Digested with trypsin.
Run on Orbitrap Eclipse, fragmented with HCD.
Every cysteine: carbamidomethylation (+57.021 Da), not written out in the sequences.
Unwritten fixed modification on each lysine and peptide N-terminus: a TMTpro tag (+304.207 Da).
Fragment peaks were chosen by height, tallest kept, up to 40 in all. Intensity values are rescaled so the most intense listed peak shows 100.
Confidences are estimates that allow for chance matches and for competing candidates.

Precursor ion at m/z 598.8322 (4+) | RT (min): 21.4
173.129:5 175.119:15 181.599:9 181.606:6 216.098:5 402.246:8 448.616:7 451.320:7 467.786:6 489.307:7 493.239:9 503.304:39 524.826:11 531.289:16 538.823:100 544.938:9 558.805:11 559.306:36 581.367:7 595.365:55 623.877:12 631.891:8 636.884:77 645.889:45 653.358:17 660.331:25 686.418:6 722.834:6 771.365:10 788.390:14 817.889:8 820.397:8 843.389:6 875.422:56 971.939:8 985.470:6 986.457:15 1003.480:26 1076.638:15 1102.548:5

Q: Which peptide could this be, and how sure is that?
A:
- RTLTGTAALTVQSQEENLR (confidence 99%)

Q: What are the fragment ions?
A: 175.12 -> y1, 216.10 -> internal-QS, 402.25 -> y3, 467.79 -> b6 2+, 493.24 -> y8-H2O 2+, 503.30 -> b7 2+, 531.29 -> y4, 538.82 -> b8 2+, 595.37 -> b9 2+, 636.88 -> b10-H2O 2+, 645.89 -> b10 2+, 660.33 -> y5, 686.42 -> b11-H2O 2+, 771.37 -> y6-NH3, 788.39 -> y6, 875.42 -> y7, 985.47 -> y8-H2O, 986.46 -> y8-NH3, 1003.48 -> y8, 1076.64 -> b8, 1102.55 -> y9

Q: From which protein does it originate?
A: Leukotriene A-4 hydrolase (Lta4h, P24527), residues 33 to 51.

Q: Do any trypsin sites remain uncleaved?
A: Count: 1. Location: after R1.

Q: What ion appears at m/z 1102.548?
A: The peak at m/z 1102.548 is the ion y9, which here means the last 9 residues (VQSQEENLR), charge 1+.

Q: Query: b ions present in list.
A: b6, b7, b8, b9 and b10.